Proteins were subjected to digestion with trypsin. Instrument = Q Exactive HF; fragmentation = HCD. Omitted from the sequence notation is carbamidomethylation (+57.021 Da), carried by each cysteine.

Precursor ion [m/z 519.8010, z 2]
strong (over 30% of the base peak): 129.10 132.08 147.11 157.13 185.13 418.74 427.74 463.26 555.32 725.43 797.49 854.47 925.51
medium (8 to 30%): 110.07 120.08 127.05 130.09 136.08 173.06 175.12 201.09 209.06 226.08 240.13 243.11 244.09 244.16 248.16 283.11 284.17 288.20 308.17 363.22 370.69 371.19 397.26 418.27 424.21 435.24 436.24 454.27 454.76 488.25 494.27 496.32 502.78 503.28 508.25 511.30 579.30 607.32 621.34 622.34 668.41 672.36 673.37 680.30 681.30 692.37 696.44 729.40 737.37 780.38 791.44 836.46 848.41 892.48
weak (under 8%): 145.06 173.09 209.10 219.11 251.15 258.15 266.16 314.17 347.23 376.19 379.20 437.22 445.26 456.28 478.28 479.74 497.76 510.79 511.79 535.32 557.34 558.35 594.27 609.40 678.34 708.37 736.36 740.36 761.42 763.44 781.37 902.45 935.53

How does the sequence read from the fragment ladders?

Neutral precursor mass: 1037.587 Da, from m/z 519.8010 at charge 2+.

y series, reading in from the C-terminus, initial value water plus a proton (19.018):
y1 147.11: +128.09 = K
y2 248.16: +101.05 = T
y3 347.23: +99.07 = V
y4 418.27: +71.04 = A
y5 555.32: +137.05 = H
y6 668.41: +113.09 = L/I
y7 725.43: +57.02 = G
y8 854.47: +129.04 = E
y9 925.51: +71.04 = A
Step from the last y ion to MH+: 113.08 = L/I

The b ladder begins at 1.007 (a proton) and is read from the N-terminus:
b2 185.13: +184.12 = a gap consistent with A + L/I
b3 314.17: +129.04 = E
b4 371.19: +57.02 = G
b6 621.34: +250.15 = a gap consistent with H + L/I
b7 692.37: +71.03 = A
b8 791.44: +99.07 = V
From the final b ion to the whole peptide (MH+ minus water): 229.14 = a gap consistent with K + T

Record: peptide LAEGIHAVTK, matched; mass 1037.587 Da, calculated. The ladders do not distinguish L from I.

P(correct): 99%
Explained peaks: 110.07 is Imm-H, 129.10 is y1-18, 130.09 is y1-17, 147.11 is y1, 157.13 is a2, 173.09 is int AE-28, 185.13 is b2, 201.09 is int AE, 209.10 is int HA, 248.16 is y2, 251.15 is int IH, 308.17 is int GIH, 314.17 is b3, 347.23 is y3, 363.22 is y7^2+, 371.19 is b4, 418.27 is y4, 418.74 is y8-18^2+, 427.74 is y8^2+, 437.22 is int EGIH, 463.26 is y9^2+, 510.79 is precursor-18^2+, 555.32 is y5, 621.34 is b6, 668.41 is y6, 692.37 is b7, 725.43 is y7, 763.44 is a8, 791.44 is b8, 836.46 is y8-18, 854.47 is y8, 925.51 is y9